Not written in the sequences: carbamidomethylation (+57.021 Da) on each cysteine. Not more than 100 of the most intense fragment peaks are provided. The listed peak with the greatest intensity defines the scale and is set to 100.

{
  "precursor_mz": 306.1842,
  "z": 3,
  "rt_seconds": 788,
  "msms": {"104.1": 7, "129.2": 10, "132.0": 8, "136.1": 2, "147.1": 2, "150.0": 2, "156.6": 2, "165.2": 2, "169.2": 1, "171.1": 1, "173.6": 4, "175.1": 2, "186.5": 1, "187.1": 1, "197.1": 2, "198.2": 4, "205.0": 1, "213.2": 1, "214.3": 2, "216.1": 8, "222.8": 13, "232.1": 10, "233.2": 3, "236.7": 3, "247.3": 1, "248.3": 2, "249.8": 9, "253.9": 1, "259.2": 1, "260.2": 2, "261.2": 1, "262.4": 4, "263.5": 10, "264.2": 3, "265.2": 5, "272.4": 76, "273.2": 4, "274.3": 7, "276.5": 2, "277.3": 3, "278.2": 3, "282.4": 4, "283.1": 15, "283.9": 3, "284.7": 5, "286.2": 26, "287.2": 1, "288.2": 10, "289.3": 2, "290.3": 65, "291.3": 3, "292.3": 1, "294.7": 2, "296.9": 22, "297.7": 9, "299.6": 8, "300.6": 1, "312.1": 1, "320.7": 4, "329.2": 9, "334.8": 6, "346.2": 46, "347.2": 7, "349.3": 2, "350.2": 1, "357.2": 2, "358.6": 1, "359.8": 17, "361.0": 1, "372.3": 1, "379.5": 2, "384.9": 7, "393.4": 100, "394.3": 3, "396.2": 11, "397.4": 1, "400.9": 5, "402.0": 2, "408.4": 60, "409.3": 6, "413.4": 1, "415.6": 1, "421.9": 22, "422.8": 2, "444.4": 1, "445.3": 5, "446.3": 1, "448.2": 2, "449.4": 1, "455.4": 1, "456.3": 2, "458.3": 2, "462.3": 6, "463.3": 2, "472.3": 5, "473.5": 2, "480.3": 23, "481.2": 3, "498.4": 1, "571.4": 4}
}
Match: MKVLVNGR (0.98)
Mods: none | Molecular formula: C39H73N13O10S | Mass error: -1.8 ppm | Backbone bonds with an ion: 5 of 7 | Source protein: D-alanine aminotransferase (dat, O07597) | Organism: Bacillus subtilis | Neutral mass: 915.531 Da
Ions assigned: y2 at 232.1, y3 at 346.2, y4 at 445.3, y7^2+ at 393.4, b2 at 260.2, b4 at 472.3, b5 at 571.4, b5^2+ at 286.2, y6^2+ or y3-17 at 329.2, y4 M+1 at 446.3

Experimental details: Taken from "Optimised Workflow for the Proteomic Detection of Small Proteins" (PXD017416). The sample was taken from Bacillus subtilis subsp. subtilis str. 168. Sample details: strain: 168 trp+; material: cells (intracellular proteins); extract: Arg-C digest; method: LTQ Orbitrap Elite, CID. Fragmentation mode: CID. Expect fragment mass errors of up to 0.5 m/z.